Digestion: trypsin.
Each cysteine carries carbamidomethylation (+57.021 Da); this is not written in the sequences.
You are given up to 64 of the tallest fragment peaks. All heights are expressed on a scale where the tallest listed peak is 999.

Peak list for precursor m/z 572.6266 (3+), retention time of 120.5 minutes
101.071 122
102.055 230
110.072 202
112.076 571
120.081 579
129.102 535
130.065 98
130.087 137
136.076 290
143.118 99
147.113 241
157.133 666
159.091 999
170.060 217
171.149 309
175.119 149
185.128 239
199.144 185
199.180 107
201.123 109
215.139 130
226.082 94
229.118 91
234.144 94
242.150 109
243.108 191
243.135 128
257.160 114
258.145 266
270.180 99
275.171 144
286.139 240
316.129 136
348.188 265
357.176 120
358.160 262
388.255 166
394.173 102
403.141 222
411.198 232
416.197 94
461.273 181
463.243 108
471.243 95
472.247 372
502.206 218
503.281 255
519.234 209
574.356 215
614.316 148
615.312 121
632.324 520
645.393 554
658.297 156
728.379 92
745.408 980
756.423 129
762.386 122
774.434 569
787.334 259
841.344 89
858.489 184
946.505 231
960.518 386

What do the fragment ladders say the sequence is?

Precursor m/z 572.6266 at 3+ works out to 1714.858 Da neutral mass.

y ions in order from the C-terminus, measured from water plus a proton (19.018):
y1 147.113: +128.095 = K
y2 275.171: +128.058 = Q
y3 388.255: +113.084 = L/I
y4 503.281: +115.026 = D
y5 632.324: +129.043 = E
y6 745.408: +113.084 = L/I
y7 858.489: +113.081 = L/I
How far from the last y ion to MH+? 857.38 = unidentified residues

b series, reading in from the N-terminus, initial value a proton (1.007):
b2 243.108: +242.101 = possibly N + Q (order not shown)
b3 403.141: +160.033 = C(+57.02)
b4 502.206: +99.065 = V
b ion 658.297: +156.091 = possibly R, or G + V (order not shown)
b ion 787.334: +129.037 = E

Given the precursor mass, the b ion at 787.334 and the y ion at 858.489 break bonds that are 71.05 apart: A

Sequence with mass gaps: <242.101>CV<156.091>EALLEDLQK. L = Leu or Ile.

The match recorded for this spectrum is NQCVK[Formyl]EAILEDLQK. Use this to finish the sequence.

Gap 242.101 -> NQ (242.102)
Gap 156.091 -> K[Formyl] (156.090)
Peptide mass: 1714.856 Da (calculated).

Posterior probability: 90%
Assigned peaks: Imm-Q at 101.071, Imm-E at 102.055, y(1)-H2O at 129.102, y(1)-NH3 at 130.087, y(1) at 147.113, b(2)-NH3 at 226.082, b(2) at 243.108, y(2)-H2O at 257.160, y(2)-NH3 at 258.145, y(2) at 275.171, int(K[Formyl]EA) at 357.176, int(LED) at 358.160, y(3) at 388.255, b(6)^2+ at 394.173, b(3) at 403.141, int(CVK[Formyl]) at 416.197, int(ILED) at 471.243, b(4) at 502.206, y(4) at 503.281, y(5)-H2O at 614.316, y(5) at 632.324, b(5) at 658.297, y(6)-NH3 at 728.379, y(6) at 745.408, b(6) at 787.334, b(7)-NH3 at 841.344, y(7) at 858.489